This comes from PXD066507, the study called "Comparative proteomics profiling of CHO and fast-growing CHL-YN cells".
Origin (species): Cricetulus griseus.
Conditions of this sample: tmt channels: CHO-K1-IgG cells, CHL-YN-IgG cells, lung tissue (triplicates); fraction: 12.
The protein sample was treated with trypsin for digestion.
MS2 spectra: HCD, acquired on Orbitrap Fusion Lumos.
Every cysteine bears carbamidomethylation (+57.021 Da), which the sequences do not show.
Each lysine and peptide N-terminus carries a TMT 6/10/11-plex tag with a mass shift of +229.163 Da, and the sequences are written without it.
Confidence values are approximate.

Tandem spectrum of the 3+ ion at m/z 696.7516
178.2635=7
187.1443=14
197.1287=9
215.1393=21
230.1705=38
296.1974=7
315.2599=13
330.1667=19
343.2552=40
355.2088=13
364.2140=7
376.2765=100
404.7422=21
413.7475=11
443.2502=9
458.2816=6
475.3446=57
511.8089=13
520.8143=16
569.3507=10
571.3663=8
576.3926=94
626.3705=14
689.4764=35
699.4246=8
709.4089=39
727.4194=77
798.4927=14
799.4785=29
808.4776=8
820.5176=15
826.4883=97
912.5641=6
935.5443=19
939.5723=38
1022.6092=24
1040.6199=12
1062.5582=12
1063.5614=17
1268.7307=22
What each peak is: 376.2765 [y1], 826.4883 [b6], 576.3926 [y3], 727.4194 [b5], 475.3446 [y2], 343.2552 [b1], 709.4089 [b5-18], 230.1705 [tag ion], 939.5723 [b7], 689.4764 [y4], 1022.6092 [b8-18], 1268.7307 [b10], 215.1393 [int(LT)], 330.1667 [int(TLD)], 935.5443 [y6], 820.5176 [y5], 187.1443 [int(LT-28)], 626.3705 [b4], 798.4927 [a6], 315.2599 [a1], 1040.6199 [b8], 569.3507 [b3], 197.1287 [int(LT-18)], 443.2502 [int(LTLD)], 808.4776 [b6-18], 699.4246 [a5]
Sequence: IPEGTVLTLDMLTVK (0.99)
Formula: C89[13C]8H168N18[15N]2O27S
Calculated monoisotopic mass: 2087.2318 Da
Precursor error: +0.6 ppm
Matched intensity: 83%
Order not shown by the fragments: P2-E3